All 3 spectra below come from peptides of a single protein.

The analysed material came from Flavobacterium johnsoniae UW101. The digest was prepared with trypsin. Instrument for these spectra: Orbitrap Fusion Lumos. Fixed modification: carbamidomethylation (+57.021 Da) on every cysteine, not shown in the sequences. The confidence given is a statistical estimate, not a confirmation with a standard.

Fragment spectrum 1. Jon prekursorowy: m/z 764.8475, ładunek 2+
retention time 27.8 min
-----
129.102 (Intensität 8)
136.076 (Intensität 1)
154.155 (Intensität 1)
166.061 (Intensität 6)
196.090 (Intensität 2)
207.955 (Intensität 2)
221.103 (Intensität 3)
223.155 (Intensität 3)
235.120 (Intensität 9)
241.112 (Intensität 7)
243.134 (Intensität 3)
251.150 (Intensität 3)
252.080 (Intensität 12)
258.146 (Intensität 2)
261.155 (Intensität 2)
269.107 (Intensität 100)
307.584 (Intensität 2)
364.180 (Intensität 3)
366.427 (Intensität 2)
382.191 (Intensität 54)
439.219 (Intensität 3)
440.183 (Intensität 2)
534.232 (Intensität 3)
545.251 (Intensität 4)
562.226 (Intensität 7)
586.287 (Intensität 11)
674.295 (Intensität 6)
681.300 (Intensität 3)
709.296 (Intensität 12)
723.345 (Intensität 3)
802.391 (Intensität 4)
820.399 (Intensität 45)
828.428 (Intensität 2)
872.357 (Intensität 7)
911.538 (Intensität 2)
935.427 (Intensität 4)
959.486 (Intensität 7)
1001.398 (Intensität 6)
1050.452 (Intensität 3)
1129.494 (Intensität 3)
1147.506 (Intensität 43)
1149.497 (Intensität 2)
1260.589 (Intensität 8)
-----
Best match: MHIPDDPHFYEK
Confidence: firm, 99%
Also possible: none
Interpreted peaks:
mz,ion
129.102,y1-H2O
136.076,imm Y
223.155,int. HI-CO
235.120,int. PH
241.112,a2
251.150,int. HI
258.146,y2-H2O
269.107,b2
364.180,b3-H2O
382.191,b3
439.219,y3
440.183,int. FYE
545.251,int. PHFY
562.226,int. PDDPH
586.287,y4
674.295,int. PHFYE
681.300,a6
709.296,b6
723.345,y5
802.391,y6-H2O
820.399,y6
935.427,y7
1050.452,y8
1129.494,y9-H2O
1147.506,y9
1260.589,y10

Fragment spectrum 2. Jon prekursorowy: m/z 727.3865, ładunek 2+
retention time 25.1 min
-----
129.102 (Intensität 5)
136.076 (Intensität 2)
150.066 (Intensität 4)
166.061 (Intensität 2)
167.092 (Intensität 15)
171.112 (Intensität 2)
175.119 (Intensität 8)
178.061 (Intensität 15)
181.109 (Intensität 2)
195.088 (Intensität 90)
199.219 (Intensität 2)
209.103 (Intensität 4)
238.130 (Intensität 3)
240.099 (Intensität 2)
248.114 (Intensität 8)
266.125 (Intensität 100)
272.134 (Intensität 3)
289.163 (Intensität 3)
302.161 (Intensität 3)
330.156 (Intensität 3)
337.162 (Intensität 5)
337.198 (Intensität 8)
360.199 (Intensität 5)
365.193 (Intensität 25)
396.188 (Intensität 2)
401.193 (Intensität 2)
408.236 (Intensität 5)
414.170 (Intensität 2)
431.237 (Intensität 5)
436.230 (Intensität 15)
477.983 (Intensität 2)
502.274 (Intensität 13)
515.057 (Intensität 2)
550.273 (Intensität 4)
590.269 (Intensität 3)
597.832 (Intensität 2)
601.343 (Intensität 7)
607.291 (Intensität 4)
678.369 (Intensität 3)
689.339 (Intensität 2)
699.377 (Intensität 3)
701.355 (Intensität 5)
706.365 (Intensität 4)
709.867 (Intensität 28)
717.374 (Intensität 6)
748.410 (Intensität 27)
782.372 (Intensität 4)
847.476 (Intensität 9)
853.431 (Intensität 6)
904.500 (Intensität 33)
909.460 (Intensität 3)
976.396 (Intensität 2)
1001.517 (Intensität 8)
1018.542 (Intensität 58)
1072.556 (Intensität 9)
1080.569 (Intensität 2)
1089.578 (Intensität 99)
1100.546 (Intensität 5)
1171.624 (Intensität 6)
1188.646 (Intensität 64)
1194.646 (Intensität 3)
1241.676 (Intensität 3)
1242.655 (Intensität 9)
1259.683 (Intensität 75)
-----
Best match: GHAVANGVFVAAANR
Confidence: firm, 99%
Also possible: none
Interpreted peaks:
mz,ion
167.092,a2
171.112,int. AV
175.119,y1
181.109,int. HA-CO
195.088,b2
209.103,int. HA
238.130,a3
248.114,b3-H2O
266.125,b3
272.134,y2-NH3
289.163,y2
337.198,a4
360.199,y3
365.193,b4
408.236,a5
431.237,y4
436.230,b5
502.274,y5
550.273,b6
590.269,b7-NH3
601.343,y6
607.291,b7
678.369,a8
689.339,b8-NH3
706.365,b8
748.410,y7
847.476,y8
853.431,b9
904.500,y9
1001.517,y10-NH3
1018.542,y10
1072.556,y11-NH3
1089.578,y11
1171.624,y12-NH3
1188.646,y12
1242.655,y13-NH3
1259.683,y13

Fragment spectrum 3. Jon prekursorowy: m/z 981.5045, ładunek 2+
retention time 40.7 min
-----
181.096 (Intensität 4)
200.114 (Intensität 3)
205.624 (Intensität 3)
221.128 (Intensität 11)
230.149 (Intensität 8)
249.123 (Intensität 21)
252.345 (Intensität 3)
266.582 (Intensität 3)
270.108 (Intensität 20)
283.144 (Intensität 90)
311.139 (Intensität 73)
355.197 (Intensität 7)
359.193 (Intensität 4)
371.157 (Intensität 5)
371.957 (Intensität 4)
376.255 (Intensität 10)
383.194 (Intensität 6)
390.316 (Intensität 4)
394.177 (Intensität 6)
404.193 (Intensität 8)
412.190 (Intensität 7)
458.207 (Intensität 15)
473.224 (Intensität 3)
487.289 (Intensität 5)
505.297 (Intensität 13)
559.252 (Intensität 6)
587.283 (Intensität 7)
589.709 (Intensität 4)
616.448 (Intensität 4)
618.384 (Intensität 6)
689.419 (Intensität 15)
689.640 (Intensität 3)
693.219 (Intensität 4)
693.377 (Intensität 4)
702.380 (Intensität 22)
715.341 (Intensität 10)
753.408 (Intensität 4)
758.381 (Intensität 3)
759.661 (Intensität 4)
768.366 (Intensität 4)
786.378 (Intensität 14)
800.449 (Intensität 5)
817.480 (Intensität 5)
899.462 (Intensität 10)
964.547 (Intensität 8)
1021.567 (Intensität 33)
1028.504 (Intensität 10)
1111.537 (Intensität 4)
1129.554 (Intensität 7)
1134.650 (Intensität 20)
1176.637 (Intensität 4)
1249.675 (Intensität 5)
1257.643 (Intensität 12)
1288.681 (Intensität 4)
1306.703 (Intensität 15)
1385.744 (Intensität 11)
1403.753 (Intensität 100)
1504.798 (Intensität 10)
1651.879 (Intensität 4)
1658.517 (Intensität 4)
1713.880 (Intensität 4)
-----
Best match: FYFTPGDLGFQAIETKK
Confidence: firm, 99%
Also possible: none
Interpreted peaks:
mz,ion
221.128,int. FT-CO
230.149,int. TK
249.123,int. FT
270.108,int. PGD
283.144,a2
311.139,b2
359.193,int. ETK
371.157,int. TPGD
376.255,y3
383.194,int. PGDL
394.177,int. YFT-H2O
404.193,int. GFQA
412.190,int. YFT
458.207,b3
487.289,y4-H2O
505.297,y4
559.252,b4
587.283,int. PGDLGF
618.384,y5
689.419,y6
693.377,y13-H2O++
702.380,y13++
800.449,y7-NH3
817.480,y7
964.547,y8
1021.567,y9
1134.650,y10
1249.675,y11
1288.681,y12-H2O
1306.703,y12
1385.744,y13-H2O
1403.753,y13
1504.798,y14
1651.879,y15

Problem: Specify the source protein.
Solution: Nitrilase/cyanide hydratase and apolipoprotein N-acyltransferase (Fjoh_3416, A5FEE2).

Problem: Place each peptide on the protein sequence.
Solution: MHIPDDPHFYEK (119-130), FYFTPGDLGFQAIETKK (131-147), GHAVANGVFVAAANR (205-219).

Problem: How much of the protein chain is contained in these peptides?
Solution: covered=44; length=296 residues; coverage=15%